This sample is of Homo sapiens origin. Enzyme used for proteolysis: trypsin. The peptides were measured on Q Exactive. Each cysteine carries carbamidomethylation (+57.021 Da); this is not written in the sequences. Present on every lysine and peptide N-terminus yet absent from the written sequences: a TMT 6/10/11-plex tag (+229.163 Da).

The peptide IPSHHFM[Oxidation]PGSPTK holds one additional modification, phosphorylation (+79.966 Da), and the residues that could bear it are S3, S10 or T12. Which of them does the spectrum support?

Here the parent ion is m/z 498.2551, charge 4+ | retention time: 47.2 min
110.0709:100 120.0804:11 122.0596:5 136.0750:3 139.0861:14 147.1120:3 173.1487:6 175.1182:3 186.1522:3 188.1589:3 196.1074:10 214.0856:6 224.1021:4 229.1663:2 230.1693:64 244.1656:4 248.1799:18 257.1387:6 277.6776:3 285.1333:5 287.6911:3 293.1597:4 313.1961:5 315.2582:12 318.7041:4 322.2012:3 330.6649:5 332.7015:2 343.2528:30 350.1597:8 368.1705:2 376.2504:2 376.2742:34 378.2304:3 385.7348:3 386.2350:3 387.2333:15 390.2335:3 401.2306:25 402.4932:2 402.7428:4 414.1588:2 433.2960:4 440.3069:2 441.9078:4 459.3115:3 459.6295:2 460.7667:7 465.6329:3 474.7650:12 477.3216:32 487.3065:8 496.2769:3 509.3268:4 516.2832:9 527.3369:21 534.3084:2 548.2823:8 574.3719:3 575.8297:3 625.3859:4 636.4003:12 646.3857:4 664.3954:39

Compatible with y3++ at 287.6911, y2 at 477.3216 and y3 at 574.3719: S10. Not compatible: T12. Looking at b5++ at 401.2306, b3 at 527.3369 and b4 at 664.3954, the match is with S10, not with S3. S10 is the site: IPSHHFM[Oxidation]PGS[Phospho]PTK.

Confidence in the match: confident
Annotation:
m/z 110.0709: immonium H
m/z 120.0804: immonium F
m/z 230.1693: intact tag
m/z 257.1387: HF-CO internal
m/z 285.1333: HF internal
m/z 287.6911: y3++
m/z 315.2582: a1
m/z 322.2012: y4-H3PO4++
m/z 332.7015: b4++
m/z 343.2528: b1
m/z 376.2742: y1
m/z 401.2306: b5++
m/z 440.3069: b2
m/z 459.3115: y2-H2O
m/z 474.7650: b6++
m/z 477.3216: y2
m/z 509.3268: b3-H2O
m/z 527.3369: b3
m/z 548.2823: b7++
m/z 574.3719: y3
m/z 636.4003: a4
m/z 646.3857: b4-H2O
m/z 664.3954: b4